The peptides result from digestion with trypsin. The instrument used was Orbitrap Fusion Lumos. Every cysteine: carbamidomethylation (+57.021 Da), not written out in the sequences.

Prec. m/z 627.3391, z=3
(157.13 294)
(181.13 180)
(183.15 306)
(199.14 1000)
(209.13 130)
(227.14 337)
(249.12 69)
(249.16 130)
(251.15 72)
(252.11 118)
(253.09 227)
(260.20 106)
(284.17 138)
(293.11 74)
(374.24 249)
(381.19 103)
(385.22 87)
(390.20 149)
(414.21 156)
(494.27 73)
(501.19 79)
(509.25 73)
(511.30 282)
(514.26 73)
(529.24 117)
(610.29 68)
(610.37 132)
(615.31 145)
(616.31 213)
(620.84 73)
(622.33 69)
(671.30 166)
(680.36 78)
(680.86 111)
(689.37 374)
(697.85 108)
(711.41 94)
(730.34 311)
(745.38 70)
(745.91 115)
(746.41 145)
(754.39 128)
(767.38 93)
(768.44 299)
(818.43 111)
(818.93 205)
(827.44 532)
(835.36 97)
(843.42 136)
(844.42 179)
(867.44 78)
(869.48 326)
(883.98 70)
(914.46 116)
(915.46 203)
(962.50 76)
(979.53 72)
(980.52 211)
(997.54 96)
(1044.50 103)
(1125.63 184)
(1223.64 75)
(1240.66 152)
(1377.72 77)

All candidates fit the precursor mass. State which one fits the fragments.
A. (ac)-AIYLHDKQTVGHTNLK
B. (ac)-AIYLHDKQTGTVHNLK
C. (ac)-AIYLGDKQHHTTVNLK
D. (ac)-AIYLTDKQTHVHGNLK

(B)

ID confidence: 85%
Ions assigned:
- 260.20: y2
- 374.24: y3
- 511.30: y4
- 610.37: y5
- 711.41: y6
- 768.44: y7
- 869.48: y8
- 997.54: y9
- 1125.63: y10
- 1240.66: y11
- 620.84: y11(2+)
- 1377.72: y12
- 689.37: y12(2+)
- 745.91: y13(2+)
- 827.44: y14(2+)
- 883.98: y15(2+)
- 227.14: b2
- 390.20: b3
- 494.27: y4-NH3
- 979.53: y9-H2O
- 980.52: y9-NH3
- 1223.64: y11-NH3
- 680.36: y12-H2O(2+)
- 680.86: y12-NH3(2+)
- 818.43: y14-H2O(2+)
- 818.93: y14-NH3(2+)
- 209.13: b2-H2O
- 622.33: b5-H2O
- 745.38: b13-NH3(2+)
- 199.14: a2
- 251.15: int. LH
- 252.11: int. HN
- 253.09: int. HD
- 381.19: int. HDK
- 414.21: int. YLH
- 509.25: int. HDKQ
- 529.24: int. YLHD
- 746.41: y13(2+) M+1